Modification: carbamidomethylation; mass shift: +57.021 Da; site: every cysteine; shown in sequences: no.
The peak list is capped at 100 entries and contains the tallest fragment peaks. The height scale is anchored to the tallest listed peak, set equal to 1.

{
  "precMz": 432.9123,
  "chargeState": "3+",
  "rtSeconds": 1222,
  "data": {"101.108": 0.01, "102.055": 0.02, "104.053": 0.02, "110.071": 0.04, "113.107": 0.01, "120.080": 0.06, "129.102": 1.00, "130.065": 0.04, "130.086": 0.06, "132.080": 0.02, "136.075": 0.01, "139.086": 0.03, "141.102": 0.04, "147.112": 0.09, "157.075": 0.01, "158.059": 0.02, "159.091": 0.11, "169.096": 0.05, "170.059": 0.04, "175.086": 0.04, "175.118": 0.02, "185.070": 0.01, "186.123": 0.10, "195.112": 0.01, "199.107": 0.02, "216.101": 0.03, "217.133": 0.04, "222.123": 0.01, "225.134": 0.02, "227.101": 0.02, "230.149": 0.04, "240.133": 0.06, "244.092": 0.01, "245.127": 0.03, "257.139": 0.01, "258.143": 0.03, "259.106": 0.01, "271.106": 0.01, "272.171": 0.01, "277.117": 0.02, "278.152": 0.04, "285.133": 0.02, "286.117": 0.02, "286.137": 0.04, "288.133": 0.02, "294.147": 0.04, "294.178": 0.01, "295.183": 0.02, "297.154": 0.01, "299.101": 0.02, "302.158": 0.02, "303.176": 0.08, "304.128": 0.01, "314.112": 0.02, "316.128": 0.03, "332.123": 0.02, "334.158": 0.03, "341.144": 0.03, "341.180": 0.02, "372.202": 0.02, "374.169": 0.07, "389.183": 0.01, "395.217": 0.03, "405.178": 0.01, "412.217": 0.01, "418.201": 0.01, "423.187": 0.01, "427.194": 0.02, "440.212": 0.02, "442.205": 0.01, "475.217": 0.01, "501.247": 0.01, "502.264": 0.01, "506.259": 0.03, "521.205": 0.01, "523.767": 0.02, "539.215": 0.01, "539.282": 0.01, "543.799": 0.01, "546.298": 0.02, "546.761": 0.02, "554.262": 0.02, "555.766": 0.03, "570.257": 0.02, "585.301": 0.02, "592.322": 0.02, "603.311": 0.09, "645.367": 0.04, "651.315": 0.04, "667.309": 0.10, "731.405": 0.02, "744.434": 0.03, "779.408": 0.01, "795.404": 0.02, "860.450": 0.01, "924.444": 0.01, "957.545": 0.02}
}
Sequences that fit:
- LPENVVVKDQR (very likely, 90%)
Precursor error: -3.6 ppm; Bonds covered: 9 of 10; Measured neutral mass: 1295.715 Da; Order not fixed by the main ion series: N4-V5
Peak annotations: 101.11 -> imm. K, 102.06 -> imm. E, 175.12 -> y1+, 303.18 -> y2+, 395.22 -> y10+++, 418.20 -> y3+, 543.80 -> y9++, 546.30 -> y4+, 592.32 -> y10++, 645.37 -> y5+, 744.43 -> y6+, 957.55 -> y8+

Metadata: The protease used was trypsin. Acquisition instrument: Q Exactive HF-X.